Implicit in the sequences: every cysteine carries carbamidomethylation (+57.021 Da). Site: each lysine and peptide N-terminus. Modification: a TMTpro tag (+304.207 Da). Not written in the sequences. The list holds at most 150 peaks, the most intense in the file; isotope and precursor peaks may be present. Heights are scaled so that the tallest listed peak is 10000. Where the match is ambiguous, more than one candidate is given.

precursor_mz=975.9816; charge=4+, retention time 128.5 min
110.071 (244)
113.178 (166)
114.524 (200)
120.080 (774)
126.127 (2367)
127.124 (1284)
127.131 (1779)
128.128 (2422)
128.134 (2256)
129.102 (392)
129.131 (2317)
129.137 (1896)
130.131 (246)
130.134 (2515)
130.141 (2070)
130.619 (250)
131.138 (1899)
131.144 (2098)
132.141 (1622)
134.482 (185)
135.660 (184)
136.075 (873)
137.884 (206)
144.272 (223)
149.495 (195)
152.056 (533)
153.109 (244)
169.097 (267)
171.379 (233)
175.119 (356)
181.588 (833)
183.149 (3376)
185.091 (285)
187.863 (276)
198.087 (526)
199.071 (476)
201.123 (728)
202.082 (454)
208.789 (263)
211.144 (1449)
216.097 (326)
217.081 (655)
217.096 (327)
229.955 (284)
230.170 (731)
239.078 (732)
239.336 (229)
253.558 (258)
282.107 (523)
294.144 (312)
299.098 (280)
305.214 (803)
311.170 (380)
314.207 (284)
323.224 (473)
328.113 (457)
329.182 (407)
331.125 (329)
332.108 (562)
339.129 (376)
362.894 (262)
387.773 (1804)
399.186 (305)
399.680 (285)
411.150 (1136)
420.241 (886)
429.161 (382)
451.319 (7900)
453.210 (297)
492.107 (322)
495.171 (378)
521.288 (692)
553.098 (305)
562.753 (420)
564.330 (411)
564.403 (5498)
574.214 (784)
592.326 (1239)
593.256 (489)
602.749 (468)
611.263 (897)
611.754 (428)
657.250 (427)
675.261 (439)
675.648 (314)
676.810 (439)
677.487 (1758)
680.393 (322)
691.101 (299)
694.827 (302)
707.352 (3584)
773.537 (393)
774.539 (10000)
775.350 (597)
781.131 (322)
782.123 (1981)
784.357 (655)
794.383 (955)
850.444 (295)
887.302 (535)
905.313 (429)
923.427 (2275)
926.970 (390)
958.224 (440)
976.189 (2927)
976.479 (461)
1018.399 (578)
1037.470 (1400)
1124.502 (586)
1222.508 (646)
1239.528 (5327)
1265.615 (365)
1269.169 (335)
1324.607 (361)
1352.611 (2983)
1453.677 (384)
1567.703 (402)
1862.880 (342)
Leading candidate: DTADSENSDIQSLLS[+79.9663]LTSEEYTDDIPLLK (prob. 0.30); alternatively DTADSENSDIQSLLSLTS[+79.9663]EEYTDDIPLLK (prob. 0.20); alternatively DTADSENSDIQSLLSLTSEEYT[+79.9663]DDIPLLK (prob. 0.20); alternatively DTADSENSDIQSLLSLTSEEY[+79.9663]TDDIPLLK (prob. 0.15)
Too few site-determining ions to place the modification firmly.
Species: Mus musculus
Explained peaks, assuming the first: 126.127 tag reporter | 127.124 tag reporter | 127.131 tag reporter | 128.128 tag reporter | 128.134 tag reporter | 129.131 tag reporter | 129.137 tag reporter | 130.131 tag reporter | 130.134 tag reporter | 130.141 tag reporter | 131.138 tag reporter | 131.144 tag reporter | 132.141 tag reporter | 136.075 imm Y | 183.149 internal-IP-CO | 198.087 internal-QS-H2O | 199.071 internal-SE-H2O | 201.123 internal-SL | 202.082 internal-NS | 211.144 internal-IP | 216.097 internal-QS | 217.081 internal-SE | 305.214 whole tag | 311.170 internal-IQS-H2O | 314.207 internal-SLL | 329.182 internal-IQS | 331.125 internal-SEN | 332.108 internal-DSE | 387.773 y4 2+ | 420.241 b1 | 451.319 y1 | 495.171 internal-YTDD | 521.288 b2 | 564.330 a3 | 564.403 y2 | 592.326 b3 | 677.487 y3 | 707.352 b4 | 774.539 y4 | 794.383 b5 | 923.427 b6 | 1037.470 b7 | 1124.502 b8 | 1222.508 b9-NH3 | 1239.528 b9 | 1352.611 b10 | 1567.703 b12 | 1862.880 b15-H3PO4

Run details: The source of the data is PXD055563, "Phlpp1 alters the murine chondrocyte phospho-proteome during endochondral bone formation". Sample origin: Mus musculus. The sample: material: chondrocytes; extract: phosphopeptide enriched (Fe-NTA); fraction: 03. The proteins were cleaved with trypsin. MS instrument: Orbitrap Fusion Lumos.